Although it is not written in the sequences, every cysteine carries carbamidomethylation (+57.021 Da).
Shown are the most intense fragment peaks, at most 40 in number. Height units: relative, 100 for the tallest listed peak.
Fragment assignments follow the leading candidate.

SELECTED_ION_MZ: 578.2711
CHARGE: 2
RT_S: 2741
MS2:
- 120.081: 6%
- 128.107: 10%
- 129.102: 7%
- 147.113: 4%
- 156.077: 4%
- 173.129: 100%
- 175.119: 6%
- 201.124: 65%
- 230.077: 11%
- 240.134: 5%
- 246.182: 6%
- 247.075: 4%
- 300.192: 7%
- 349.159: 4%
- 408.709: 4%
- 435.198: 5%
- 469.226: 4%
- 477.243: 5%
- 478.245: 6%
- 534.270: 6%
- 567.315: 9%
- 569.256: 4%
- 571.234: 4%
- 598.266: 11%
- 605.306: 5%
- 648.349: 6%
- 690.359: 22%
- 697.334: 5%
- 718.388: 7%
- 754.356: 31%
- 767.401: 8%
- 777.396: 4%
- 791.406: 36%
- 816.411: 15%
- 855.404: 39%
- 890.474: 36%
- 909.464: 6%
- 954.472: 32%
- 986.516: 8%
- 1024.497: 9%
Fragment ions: 147.113 (y1 +K), 567.315 (y5), 909.464 (y8 +NDI), 1024.497 (y9 +D), 247.075 (b2 +MD), 129.102 (y1-H2O)
Suggested sequence: MDNDIYGSIK
Posterior probability: 90%
Other possibilities: none
Explained intensity: 7% | Bonds covered: 4 of 9 | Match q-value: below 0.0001 | From protein: Uncharacterized protein (Moth_1802, Q2RHI7) | Species: Moorella thermoacetica | Neutral mass: 1154.528 Da | Residues whose order the peaks leave open: N3-I5, Y6-I9
Likely co-fragmented peptide: TVVTGVEM(+15.99)FR, 2+, precursor 577.80. Ions: 175.119 (y1), 201.124 (b2), 300.192 (b3), 469.226 (y3), 598.266 (y4), 697.334 (y5), 754.356 (y6), 855.404 (y7), 954.472 (y8)

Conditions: The origin of the sample is Moorella thermoacetica ATCC 39073. The digesting enzyme was trypsin. Spectra from Orbitrap Fusion Lumos, fragmentation method HCD.